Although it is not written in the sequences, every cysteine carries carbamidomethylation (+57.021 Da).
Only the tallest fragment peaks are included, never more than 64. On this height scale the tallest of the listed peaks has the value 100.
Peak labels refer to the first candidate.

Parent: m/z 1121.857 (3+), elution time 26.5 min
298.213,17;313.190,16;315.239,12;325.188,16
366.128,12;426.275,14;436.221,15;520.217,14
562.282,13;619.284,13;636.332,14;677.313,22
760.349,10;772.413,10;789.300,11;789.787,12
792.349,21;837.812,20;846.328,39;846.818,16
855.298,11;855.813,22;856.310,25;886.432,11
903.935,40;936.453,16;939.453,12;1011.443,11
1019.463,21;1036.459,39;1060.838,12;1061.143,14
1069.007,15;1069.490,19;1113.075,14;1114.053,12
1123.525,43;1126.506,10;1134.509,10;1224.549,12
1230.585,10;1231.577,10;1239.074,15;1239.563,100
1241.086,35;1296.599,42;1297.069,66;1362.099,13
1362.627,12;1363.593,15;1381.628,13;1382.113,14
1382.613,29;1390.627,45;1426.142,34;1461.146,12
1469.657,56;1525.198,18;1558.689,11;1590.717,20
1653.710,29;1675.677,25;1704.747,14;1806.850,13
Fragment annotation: [(562.282, "y5"), (677.313, "y6 +D"), (792.349, "y7 +N(deam)"), (1036.459, "y9 +PF"), (1224.549, "y11 +ST"), (1382.613, "y13 +GT"), (760.349, "y14 2+ +H"), (1590.717, "y15 +A"), (1704.747, "y16 +N"), (1019.463, "y19 2+ +GYI"), (1069.007, "y20 2+ +V"), (1126.506, "y21 2+ +D"), (1239.563, "y23 2+ +PE"), (1296.599, "y24 2+ +N"), (1362.099, "y25 2+ +M"), (1390.627, "y26 2+ +G"), (1426.142, "y27 2+ +A"), (1469.657, "y28 2+ +S"), (298.213, "b3 +LAL"), (426.275, "b4 +Q"), (772.413, "b8"), (886.432, "b9 +N"), (1114.053, "b22 2+"), (1558.689, "b30 2+"), (1381.628, "y26-H2O 2+"), (1382.113, "y26-NH3 2+"), (1461.146, "y28-NH3 2+"), (313.190, "int. ALQ")]
Ranking:
* LALQSAGMNPEDVGYINAHGTSTPFN(deam)DANETK [high]
PTMs: deamidation on N26 | Molecular formula: C143H219N39O53S | Calculated monoisotopic mass: 3362.5361 Da | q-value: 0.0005 | Stretches of unproven order: L1-L3, P10-E11, G14-I16, G20-T21, P24-F25, A28-E30, T31-K32

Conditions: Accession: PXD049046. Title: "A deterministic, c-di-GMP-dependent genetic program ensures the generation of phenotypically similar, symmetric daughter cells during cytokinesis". This one is from Myxococcus xanthus. Sample details: material: cells; treatment: biotin 100 µM and cephalexin 35 µg/ml; time: 4 h; medium: 1% CTT liquid medium; extract: streptavidin enrichment of biotinylated proteins, on-bead tryptic digest. Enzymatic digestion was performed using trypsin. Peptides were fragmented with HCD and the spectra were recorded on Orbitrap Exploris 480.